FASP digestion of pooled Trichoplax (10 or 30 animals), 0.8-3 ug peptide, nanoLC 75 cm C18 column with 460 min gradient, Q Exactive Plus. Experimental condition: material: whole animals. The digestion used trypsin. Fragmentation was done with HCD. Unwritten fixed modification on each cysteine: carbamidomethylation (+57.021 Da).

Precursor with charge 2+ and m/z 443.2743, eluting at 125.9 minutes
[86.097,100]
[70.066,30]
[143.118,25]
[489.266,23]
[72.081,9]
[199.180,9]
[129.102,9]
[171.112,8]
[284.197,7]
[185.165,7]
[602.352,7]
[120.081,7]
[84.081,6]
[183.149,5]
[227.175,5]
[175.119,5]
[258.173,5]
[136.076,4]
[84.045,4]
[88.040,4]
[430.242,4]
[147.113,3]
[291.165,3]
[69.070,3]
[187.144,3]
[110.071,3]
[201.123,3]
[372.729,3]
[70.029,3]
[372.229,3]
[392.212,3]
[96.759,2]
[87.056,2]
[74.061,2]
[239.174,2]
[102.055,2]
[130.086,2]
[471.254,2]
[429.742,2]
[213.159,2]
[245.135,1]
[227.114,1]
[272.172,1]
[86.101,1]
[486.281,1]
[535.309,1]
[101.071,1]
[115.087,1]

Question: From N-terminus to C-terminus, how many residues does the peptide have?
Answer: The peptide is 9 residues long.

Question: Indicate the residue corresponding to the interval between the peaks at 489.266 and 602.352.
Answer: Subtraction gives 113.086, which matches the residue mass of leucine or isoleucine (L/I) (113.084).

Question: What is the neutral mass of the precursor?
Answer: Neutral mass: 884.534 Da; formula: (m/z − 1.00728) × 2.

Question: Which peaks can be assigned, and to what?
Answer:
147.113	y1 +K
291.165	y3 +SG
392.212	y4 +T
489.266	y5 +P
245.135	y5 2+
602.352	y6 +L
171.112	b2 +GL
284.197	b3 +I
129.102	y1-H2O
130.086	y1-NH3
471.254	y5-H2O
143.118	a2
199.180	int. LI-CO
227.175	int. LI
70.066	Imm-P
74.061	Imm-T
84.081	Imm-K-NH3
86.097	Imm-L/I

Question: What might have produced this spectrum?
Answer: GLILPTSGK
ID confidence: 99%
Close rivals: none